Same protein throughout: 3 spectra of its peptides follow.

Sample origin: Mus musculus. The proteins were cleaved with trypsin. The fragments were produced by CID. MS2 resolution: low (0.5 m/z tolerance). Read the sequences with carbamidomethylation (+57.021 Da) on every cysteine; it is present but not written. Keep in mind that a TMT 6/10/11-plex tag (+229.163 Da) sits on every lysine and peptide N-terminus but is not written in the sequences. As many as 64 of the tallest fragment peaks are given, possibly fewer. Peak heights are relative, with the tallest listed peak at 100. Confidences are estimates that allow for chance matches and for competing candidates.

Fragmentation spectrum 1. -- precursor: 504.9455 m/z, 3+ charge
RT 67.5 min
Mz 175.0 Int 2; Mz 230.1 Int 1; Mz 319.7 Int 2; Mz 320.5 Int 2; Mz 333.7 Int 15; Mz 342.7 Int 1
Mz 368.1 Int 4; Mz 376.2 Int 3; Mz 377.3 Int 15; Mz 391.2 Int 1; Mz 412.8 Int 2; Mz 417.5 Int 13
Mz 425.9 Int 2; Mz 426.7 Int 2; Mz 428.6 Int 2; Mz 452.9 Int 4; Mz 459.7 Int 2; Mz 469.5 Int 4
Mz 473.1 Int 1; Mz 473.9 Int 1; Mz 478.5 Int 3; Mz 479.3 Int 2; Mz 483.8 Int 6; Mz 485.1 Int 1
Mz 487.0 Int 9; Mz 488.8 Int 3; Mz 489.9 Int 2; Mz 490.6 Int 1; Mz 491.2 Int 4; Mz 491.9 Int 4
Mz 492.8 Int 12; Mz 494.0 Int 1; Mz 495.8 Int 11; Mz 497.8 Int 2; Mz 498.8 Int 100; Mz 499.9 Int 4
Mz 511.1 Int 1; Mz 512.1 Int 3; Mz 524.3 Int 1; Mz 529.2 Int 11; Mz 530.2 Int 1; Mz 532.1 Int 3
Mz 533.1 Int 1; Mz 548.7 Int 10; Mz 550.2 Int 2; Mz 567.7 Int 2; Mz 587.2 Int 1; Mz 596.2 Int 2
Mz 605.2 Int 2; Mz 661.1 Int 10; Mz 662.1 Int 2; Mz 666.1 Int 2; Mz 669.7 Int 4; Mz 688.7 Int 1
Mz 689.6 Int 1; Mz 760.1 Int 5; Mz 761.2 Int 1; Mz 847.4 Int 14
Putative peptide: LSVHSVEDLER
Match confidence: confident
Alternative assignments: none close
Ions assigned:
Mz 175.0 Int 2 ?; Mz 230.1 Int 1 ?; Mz 319.7 Int 2 ?; Mz 320.5 Int 2 ?; Mz 333.7 Int 15 b4++; Mz 342.7 Int 1 ?
Mz 368.1 Int 4 b5-H2O++; Mz 376.2 Int 3 ?; Mz 377.3 Int 15 b5++; Mz 391.2 Int 1 ?; Mz 412.8 Int 2 ?; Mz 417.5 Int 13 b6-H2O++
Mz 425.9 Int 2 ?; Mz 426.7 Int 2 ?; Mz 428.6 Int 2 ?; Mz 452.9 Int 4 ?; Mz 459.7 Int 2 ?; Mz 469.5 Int 4 ?
Mz 473.1 Int 1 ?; Mz 473.9 Int 1 ?; Mz 478.5 Int 3 ?; Mz 479.3 Int 2 ?; Mz 483.8 Int 6 y8-H2O++; Mz 485.1 Int 1 ?
Mz 487.0 Int 9 ?; Mz 488.8 Int 3 ?; Mz 489.9 Int 2 ?; Mz 490.6 Int 1 ?; Mz 491.2 Int 4 b7++; Mz 491.9 Int 4 ?
Mz 492.8 Int 12 y8++; Mz 494.0 Int 1 ?; Mz 495.8 Int 11 ?; Mz 497.8 Int 2 ?; Mz 498.8 Int 100 precursor-H2O+++; Mz 499.9 Int 4 ?
Mz 511.1 Int 1 ?; Mz 512.1 Int 3 ?; Mz 524.3 Int 1 ?; Mz 529.2 Int 11 b3; Mz 530.2 Int 1 b3 iso1; Mz 532.1 Int 3 y4
Mz 533.1 Int 1 y4 iso1; Mz 548.7 Int 10 b8++; Mz 550.2 Int 2 ?; Mz 567.7 Int 2 ?; Mz 587.2 Int 1 ?; Mz 596.2 Int 2 ?
Mz 605.2 Int 2 ?; Mz 661.1 Int 10 y5; Mz 662.1 Int 2 y5 iso1; Mz 666.1 Int 2 b4; Mz 669.7 Int 4 b10++; Mz 688.7 Int 1 ?
Mz 689.6 Int 1 ?; Mz 760.1 Int 5 y6; Mz 761.2 Int 1 y6 iso1; Mz 847.4 Int 14 y7

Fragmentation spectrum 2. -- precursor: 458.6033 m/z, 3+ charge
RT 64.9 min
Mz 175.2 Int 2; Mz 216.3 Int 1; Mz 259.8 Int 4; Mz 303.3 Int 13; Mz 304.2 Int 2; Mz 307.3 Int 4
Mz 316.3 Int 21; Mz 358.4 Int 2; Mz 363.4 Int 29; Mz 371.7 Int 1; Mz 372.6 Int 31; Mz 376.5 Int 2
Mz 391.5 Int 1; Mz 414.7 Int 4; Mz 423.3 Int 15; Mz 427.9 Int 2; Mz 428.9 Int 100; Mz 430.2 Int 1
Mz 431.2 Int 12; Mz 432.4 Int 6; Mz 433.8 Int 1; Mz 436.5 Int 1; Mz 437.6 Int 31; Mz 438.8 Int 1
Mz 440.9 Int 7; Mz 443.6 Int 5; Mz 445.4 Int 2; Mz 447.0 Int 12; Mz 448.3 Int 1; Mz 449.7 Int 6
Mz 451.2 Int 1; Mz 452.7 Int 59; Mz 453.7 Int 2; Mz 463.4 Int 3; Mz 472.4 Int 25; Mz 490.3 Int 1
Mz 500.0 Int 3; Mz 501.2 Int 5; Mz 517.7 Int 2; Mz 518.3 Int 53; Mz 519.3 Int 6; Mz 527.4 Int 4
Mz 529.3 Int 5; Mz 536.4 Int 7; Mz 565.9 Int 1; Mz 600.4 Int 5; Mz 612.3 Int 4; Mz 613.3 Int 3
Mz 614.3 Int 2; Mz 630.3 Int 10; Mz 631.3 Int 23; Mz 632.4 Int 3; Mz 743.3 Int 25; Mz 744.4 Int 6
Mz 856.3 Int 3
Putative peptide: EAVTILSQQR
Match confidence: confident
Alternative assignments: none close
Ions assigned:
Mz 175.2 Int 2 y1; Mz 216.3 Int 1 ?; Mz 259.8 Int 4 y4++; Mz 303.3 Int 13 y2; Mz 304.2 Int 2 ?; Mz 307.3 Int 4 ?
Mz 316.3 Int 21 y5++; Mz 358.4 Int 2 ?; Mz 363.4 Int 29 b5-H2O++; Mz 371.7 Int 1 ?; Mz 372.6 Int 31 y6++ or b5++; Mz 376.5 Int 2 ?
Mz 391.5 Int 1 ?; Mz 414.7 Int 4 ?; Mz 423.3 Int 15 y7++; Mz 427.9 Int 2 ?; Mz 428.9 Int 100 b6++; Mz 430.2 Int 1 ?
Mz 431.2 Int 12 y3; Mz 432.4 Int 6 ?; Mz 433.8 Int 1 ?; Mz 436.5 Int 1 ?; Mz 437.6 Int 31 ?; Mz 438.8 Int 1 ?
Mz 440.9 Int 7 ?; Mz 443.6 Int 5 ?; Mz 445.4 Int 2 ?; Mz 447.0 Int 12 ?; Mz 448.3 Int 1 ?; Mz 449.7 Int 6 ?
Mz 451.2 Int 1 ?; Mz 452.7 Int 59 precursor-H2O+++; Mz 453.7 Int 2 ?; Mz 463.4 Int 3 ?; Mz 472.4 Int 25 b7++; Mz 490.3 Int 1 ?
Mz 500.0 Int 3 ?; Mz 501.2 Int 5 ?; Mz 517.7 Int 2 ?; Mz 518.3 Int 53 y4; Mz 519.3 Int 6 y4 iso1; Mz 527.4 Int 4 b8-H2O++
Mz 529.3 Int 5 b3; Mz 536.4 Int 7 b8++; Mz 565.9 Int 1 ?; Mz 600.4 Int 5 b9++; Mz 612.3 Int 4 b4-H2O; Mz 613.3 Int 3 ?
Mz 614.3 Int 2 ?; Mz 630.3 Int 10 b4; Mz 631.3 Int 23 y5; Mz 632.4 Int 3 y5 iso1; Mz 743.3 Int 25 b5; Mz 744.4 Int 6 ?
Mz 856.3 Int 3 ?

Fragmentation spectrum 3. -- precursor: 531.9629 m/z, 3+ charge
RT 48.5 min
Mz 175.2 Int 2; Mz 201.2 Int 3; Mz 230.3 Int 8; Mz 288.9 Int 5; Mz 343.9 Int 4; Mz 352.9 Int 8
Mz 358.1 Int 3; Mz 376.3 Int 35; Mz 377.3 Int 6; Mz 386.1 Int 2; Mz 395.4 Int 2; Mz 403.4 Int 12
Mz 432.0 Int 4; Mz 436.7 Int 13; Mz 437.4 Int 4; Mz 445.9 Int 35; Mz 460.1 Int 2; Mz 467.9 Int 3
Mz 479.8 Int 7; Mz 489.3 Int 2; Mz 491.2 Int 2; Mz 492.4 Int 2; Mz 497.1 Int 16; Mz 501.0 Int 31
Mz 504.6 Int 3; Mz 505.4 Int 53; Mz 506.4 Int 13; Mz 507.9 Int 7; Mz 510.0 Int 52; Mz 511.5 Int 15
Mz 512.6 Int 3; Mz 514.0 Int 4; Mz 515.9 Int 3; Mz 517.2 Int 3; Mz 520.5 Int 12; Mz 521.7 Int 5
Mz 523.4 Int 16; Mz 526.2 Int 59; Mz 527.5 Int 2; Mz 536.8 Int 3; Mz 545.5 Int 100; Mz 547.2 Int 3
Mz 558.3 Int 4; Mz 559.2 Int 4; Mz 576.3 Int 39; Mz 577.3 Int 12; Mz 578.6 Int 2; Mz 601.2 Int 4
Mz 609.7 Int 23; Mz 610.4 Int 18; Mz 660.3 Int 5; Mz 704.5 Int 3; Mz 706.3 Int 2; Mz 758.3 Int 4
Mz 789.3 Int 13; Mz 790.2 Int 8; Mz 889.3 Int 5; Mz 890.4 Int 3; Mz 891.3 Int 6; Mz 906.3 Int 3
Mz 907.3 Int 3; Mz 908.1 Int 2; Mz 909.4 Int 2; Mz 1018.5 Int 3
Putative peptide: SELTETQAEK
Match confidence: confident
Alternative assignments: none close
Ions assigned:
Mz 175.2 Int 2 ?; Mz 201.2 Int 3 ?; Mz 230.3 Int 8 ?; Mz 288.9 Int 5 ?; Mz 343.9 Int 4 ?; Mz 352.9 Int 8 ?
Mz 358.1 Int 3 ?; Mz 376.3 Int 35 y1; Mz 377.3 Int 6 y1 iso1; Mz 386.1 Int 2 ?; Mz 395.4 Int 2 ?; Mz 403.4 Int 12 y5++
Mz 432.0 Int 4 ?; Mz 436.7 Int 13 b6-H2O++; Mz 437.4 Int 4 ?; Mz 445.9 Int 35 b6++; Mz 460.1 Int 2 ?; Mz 467.9 Int 3 y6++
Mz 479.8 Int 7 ?; Mz 489.3 Int 2 ?; Mz 491.2 Int 2 ?; Mz 492.4 Int 2 ?; Mz 497.1 Int 16 ?; Mz 501.0 Int 31 b7-H2O++
Mz 504.6 Int 3 ?; Mz 505.4 Int 53 y2; Mz 506.4 Int 13 y2 iso1; Mz 507.9 Int 7 ?; Mz 510.0 Int 52 b7++; Mz 511.5 Int 15 ?
Mz 512.6 Int 3 ?; Mz 514.0 Int 4 ?; Mz 515.9 Int 3 ?; Mz 517.2 Int 3 ?; Mz 520.5 Int 12 ?; Mz 521.7 Int 5 ?
Mz 523.4 Int 16 ?; Mz 526.2 Int 59 precursor-H2O+++; Mz 527.5 Int 2 ?; Mz 536.8 Int 3 ?; Mz 545.5 Int 100 b8++; Mz 547.2 Int 3 ?
Mz 558.3 Int 4 y3-H2O; Mz 559.2 Int 4 ?; Mz 576.3 Int 39 y3; Mz 577.3 Int 12 y3 iso1; Mz 578.6 Int 2 ?; Mz 601.2 Int 4 ?
Mz 609.7 Int 23 b9++; Mz 610.4 Int 18 ?; Mz 660.3 Int 5 b4; Mz 704.5 Int 3 y4; Mz 706.3 Int 2 ?; Mz 758.3 Int 4 ?
Mz 789.3 Int 13 b5; Mz 790.2 Int 8 b5 iso1; Mz 889.3 Int 5 ?; Mz 890.4 Int 3 ?; Mz 891.3 Int 6 ?; Mz 906.3 Int 3 ?
Mz 907.3 Int 3 ?; Mz 908.1 Int 2 ?; Mz 909.4 Int 2 ?; Mz 1018.5 Int 3 b7

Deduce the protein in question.
Golgi-associated PDZ and coiled-coil motif-containing protein (Gopc, Q8BH60).

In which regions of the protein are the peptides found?
SELTETQAEK (104-113), LSVHSVEDLER (151-161), EAVTILSQQR (352-361).

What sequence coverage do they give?
31 of 463 residues (7%).